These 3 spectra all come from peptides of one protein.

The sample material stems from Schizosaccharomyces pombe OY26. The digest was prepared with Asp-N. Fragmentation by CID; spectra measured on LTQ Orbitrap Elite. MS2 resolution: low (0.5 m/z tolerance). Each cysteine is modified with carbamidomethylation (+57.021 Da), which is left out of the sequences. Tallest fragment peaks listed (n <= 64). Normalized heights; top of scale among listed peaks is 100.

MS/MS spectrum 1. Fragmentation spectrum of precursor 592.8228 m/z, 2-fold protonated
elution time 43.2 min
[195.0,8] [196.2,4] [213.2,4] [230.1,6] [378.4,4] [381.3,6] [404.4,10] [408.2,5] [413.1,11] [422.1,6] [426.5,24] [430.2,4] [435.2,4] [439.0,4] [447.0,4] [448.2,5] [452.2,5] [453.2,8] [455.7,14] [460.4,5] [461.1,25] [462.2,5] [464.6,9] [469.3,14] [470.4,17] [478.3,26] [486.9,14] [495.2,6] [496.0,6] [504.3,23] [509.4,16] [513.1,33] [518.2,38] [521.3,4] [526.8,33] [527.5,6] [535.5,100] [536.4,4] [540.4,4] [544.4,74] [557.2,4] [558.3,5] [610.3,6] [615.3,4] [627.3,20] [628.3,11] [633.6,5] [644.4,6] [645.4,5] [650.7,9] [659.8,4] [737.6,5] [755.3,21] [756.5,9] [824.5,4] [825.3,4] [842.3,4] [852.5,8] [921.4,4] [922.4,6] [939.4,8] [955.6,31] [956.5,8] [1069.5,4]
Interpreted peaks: y2 230.1; y4 430.2; y5 558.3; b5 513.1; b6 627.3; b7 755.3; b8 842.3; b9 955.6; b9++ 478.3; y5-H2O 540.4; b5-H2O 495.2; b6-NH3 610.3; b8-H2O 824.5; b8-NH3 825.3; y10++ or b10++ 535.5; b9 isotope 956.5
Proposed peptides:
  DGRALNKSINP	99%

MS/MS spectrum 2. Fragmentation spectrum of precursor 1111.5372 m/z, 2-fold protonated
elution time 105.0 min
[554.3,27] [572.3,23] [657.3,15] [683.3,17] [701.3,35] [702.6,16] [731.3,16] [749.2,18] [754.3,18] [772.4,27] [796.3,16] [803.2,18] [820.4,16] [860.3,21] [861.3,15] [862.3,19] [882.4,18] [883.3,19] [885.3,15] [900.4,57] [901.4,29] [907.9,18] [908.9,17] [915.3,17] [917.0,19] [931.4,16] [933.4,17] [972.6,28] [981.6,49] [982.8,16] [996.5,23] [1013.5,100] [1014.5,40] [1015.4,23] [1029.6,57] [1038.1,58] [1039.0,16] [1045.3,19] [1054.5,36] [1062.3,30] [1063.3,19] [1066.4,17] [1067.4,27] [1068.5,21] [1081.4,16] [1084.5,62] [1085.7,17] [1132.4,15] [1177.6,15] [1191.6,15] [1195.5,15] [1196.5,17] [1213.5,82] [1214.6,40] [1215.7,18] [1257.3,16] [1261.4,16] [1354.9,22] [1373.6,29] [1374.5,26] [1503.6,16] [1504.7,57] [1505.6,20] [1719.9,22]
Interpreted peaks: b5 572.3; b6 701.3; b7 772.4; b8 900.4; b9 1013.5; b10 1084.5; b11 1213.5; b12 1373.6; b13 1504.7; b14++ 796.3; b15++ 860.3; b16++ 917.0; b17++ 981.6; b18++ 1038.1; y13-H2O 1503.6; b5-H2O 554.3; b6-H2O 683.3; b7-H2O 754.3; b8-H2O 882.4; b8-NH3 883.3; b9-NH3 996.5; b10-H2O 1066.4; b10-NH3 1067.4; b11-H2O 1195.5; b11-NH3 1196.5; b8 isotope 901.4; b9 isotope 1014.5; b10-NH3 isotope 1068.5; b11 isotope 1214.6; b12 isotope 1374.5; b13 isotope 1505.6
Proposed peptides:
  DKSKIEAQLAECMSQLELE	99%

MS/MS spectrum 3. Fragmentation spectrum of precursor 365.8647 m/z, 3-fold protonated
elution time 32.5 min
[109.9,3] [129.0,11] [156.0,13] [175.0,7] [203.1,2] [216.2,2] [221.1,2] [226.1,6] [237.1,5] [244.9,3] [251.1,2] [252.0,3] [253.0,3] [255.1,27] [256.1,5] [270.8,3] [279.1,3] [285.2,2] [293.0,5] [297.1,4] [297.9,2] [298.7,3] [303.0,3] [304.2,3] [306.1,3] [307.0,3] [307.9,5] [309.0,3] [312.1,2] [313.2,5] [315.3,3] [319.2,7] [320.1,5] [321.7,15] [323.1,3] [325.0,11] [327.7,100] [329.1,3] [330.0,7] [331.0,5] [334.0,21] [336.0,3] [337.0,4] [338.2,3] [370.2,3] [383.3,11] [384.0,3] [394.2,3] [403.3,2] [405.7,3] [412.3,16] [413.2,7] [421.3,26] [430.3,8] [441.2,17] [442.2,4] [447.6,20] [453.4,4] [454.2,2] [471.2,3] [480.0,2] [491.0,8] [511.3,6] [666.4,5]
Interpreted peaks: y1 156.0; y2 255.1; y3 370.2; y4 441.2; y6 666.4; y6++ 334.0; y7++ 383.3; y8++ 447.6; y9++ 491.0; y9+++ 327.7; b2 203.1; b4 430.3; b8++ 421.3; b4-H2O or b8-H2O++ 412.3; y4 isotope 442.2
Proposed peptides:
  DSKVPKADVH	99%

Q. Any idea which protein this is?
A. Ribosome-associated molecular chaperone sks2 (sks2, Q10284).

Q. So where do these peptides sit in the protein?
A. DSKVPKADVH (325-334), DGRALNKSINP (357-367), DKSKIEAQLAECMSQLELE (569-587).

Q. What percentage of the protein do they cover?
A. They cover 40 of 613 residues (7%).